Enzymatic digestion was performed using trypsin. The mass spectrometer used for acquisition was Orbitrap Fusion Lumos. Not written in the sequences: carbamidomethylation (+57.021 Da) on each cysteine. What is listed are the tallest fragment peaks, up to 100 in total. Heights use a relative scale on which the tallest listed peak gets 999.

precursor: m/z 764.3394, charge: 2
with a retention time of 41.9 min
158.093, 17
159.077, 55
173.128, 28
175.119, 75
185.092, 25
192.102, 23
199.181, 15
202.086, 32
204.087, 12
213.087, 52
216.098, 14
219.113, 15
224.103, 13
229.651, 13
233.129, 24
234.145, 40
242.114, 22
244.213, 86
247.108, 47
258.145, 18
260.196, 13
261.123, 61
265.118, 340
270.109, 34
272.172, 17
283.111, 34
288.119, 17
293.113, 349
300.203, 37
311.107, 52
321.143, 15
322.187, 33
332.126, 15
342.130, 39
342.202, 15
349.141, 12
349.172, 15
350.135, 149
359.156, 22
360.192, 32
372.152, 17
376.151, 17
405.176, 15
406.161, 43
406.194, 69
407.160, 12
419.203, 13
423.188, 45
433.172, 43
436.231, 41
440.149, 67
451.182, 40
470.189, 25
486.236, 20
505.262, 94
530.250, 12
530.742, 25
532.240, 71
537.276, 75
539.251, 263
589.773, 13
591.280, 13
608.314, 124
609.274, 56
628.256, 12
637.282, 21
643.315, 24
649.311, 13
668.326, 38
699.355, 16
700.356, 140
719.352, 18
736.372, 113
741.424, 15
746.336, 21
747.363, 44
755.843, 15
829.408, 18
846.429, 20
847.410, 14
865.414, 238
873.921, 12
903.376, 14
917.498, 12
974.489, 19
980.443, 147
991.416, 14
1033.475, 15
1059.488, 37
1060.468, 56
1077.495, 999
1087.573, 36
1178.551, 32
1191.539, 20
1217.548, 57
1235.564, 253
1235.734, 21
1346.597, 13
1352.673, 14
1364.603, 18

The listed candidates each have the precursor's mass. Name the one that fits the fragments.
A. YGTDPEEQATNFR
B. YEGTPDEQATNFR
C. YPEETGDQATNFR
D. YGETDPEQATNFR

B, YEGTPDEQATNFR. Ion matches (b and y): 9 for A, 17 for B, 9 for C and 15 for D.

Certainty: 0.99
Matched peaks:
| m/z | ion |
|---|---|
| 1077.50 | y9 |
| 293.11 | b2 |
| 265.12 | a2 |
| 539.25 | y9++ |
| 1235.56 | y11 |
| 865.41 | y7 |
| 350.14 | b3 |
| 980.44 | y8 |
| 608.31 | y5 |
| 736.37 | y6 |
| 175.12 | y1 |
| 537.28 | y4 |
| 1217.55 | y11-H2O |
| 609.27 | y11-H2O++ |
| 1060.47 | y9-NH3 |
| 159.08 | internal-GT |
| 213.09 | internal-PD |
| 423.19 | a4 |
| 433.17 | b4-H2O |
| 436.23 | y3 |
| 451.18 | b4 |
| 342.13 | internal-PDE |
| 1059.49 | y9-H2O |
| 270.11 | internal-EGT-H2O |
| 322.19 | y2 |
| 1178.55 | y10 |
| 470.19 | internal-PDEQ |
| 185.09 | internal-PD-CO |
| 530.74 | y9-NH3++ |
| 1364.60 | y12 |
| 719.35 | y6-NH3 |
| 288.12 | internal-EGT |
| 158.09 | y1-NH3 |
| 332.13 | b3-H2O |
| 847.41 | y7-H2O |
| 216.10 | internal-TN |
| 419.20 | y3-NH3 |
| 1346.60 | y12-H2O |
| 589.77 | y10++ |
| 530.25 | y9-H2O++ |